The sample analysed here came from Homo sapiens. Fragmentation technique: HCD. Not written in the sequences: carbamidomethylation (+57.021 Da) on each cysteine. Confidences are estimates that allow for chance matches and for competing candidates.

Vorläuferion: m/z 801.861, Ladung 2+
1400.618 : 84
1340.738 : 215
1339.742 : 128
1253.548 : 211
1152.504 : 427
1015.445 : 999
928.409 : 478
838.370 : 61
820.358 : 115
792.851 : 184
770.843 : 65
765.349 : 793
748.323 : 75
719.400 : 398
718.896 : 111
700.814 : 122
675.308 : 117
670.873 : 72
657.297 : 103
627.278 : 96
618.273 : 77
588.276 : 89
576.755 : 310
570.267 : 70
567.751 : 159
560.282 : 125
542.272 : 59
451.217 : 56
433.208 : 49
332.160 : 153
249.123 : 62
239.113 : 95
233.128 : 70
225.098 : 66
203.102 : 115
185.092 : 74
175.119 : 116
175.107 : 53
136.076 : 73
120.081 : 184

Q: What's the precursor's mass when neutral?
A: From (m/z − 1.00728) × 2 we get 1601.707 Da.

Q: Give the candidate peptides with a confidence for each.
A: TTFTHSYPFCWR, very strong, 99%

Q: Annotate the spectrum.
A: y(1) +R (175.119); y(5) (765.349); y(6) +Y (928.409); y(7) +S (1015.445); y(8) +H (1152.504); y(8)^2 (576.755); y(9) +T (1253.548); y(9)^2 (627.278); y(10) +F (1400.618); y(10)^2 (700.814); b(2) +TT (203.102); b(4) +FT (451.217); b(5) +H (588.276); b(6) +S (675.308); b(7) +Y (838.370); y(5)-17 (748.323); y(8)-18^2 (567.751); y(9)-18^2 (618.273); b(2)-18 (185.092); b(3)-18 (332.160); b(4)-18 (433.208); b(5)-18 (570.267); b(6)-18 (657.297); b(7)-18 (820.358); a(2) (175.107); a(5) (560.282); p-18^2 (792.851); int(HS) (225.098); int(TH) (239.113); int(TF) (249.123); imm. F (120.081); imm. Y (136.076)

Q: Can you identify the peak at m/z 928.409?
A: The m/z 928.409 peak is y(6), meaning the last 6 residues (YPFCWR), charge 1+.

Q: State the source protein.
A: Isoleucine--tRNA ligase, cytoplasmic (IARS1, P41252), residues 391 to 402.

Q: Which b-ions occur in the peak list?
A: b2, b4, b5, b6 and b7.

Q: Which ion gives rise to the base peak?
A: What appears at m/z 1015.445 is y(7), namely the last 7 residues (SYPFCWR), charge 1+.